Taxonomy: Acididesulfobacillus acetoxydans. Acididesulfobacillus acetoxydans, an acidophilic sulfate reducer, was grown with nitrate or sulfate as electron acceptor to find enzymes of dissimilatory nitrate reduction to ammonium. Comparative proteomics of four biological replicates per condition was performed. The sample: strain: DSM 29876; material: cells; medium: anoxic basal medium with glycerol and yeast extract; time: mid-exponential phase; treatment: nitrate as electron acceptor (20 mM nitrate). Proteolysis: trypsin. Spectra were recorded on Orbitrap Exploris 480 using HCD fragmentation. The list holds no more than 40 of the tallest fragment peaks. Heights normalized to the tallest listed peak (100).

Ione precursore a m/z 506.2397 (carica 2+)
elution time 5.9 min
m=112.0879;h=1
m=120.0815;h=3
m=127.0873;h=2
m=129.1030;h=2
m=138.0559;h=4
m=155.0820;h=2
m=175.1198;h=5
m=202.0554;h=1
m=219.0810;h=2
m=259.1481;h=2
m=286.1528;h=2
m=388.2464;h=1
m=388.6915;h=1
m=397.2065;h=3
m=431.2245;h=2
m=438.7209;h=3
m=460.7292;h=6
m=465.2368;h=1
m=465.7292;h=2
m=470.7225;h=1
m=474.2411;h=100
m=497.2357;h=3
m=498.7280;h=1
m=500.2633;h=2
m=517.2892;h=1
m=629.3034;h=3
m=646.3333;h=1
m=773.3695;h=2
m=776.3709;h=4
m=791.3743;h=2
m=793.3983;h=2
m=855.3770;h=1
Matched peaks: 474.2411 (precursor-CH4SO++), 175.1198 (y(1)+), 776.3709 (y(6)-NH3+), 397.2065 (y(6)++), 629.3034 (y(5)-NH3+), 438.7209 (y(7)-CH4SO++), 120.0815 (F immonium), 497.2357 (precursor-H2O++), 793.3983 (y(6)+), 219.0810 (b(2)+), 500.2633 (y(4)-NH3+), 773.3695 (b(7)-CH4SO+), 155.0820 (b(2)-CH4SO+), 259.1481 (y(4)++), 646.3333 (y(5)+), 112.0879 (R-NH3 immonium), 517.2892 (y(4)+), 388.6915 (y(6)-NH3++), 388.2464 (y(3)+), 470.7225 (y(7)++)
Suggested sequence: AM[Oxidation]FEEGRR, 99%
Formula: C41H66N14O14S
Precursor mass error: +4.4 ppm
Share of listed intensity explained: 85%
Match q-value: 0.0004
Protein: Aminotransferase (DEACI_0575, A0A8S0WNT7)
Location: 18-25
Protein's organism: Acididesulfobacillus acetoxydans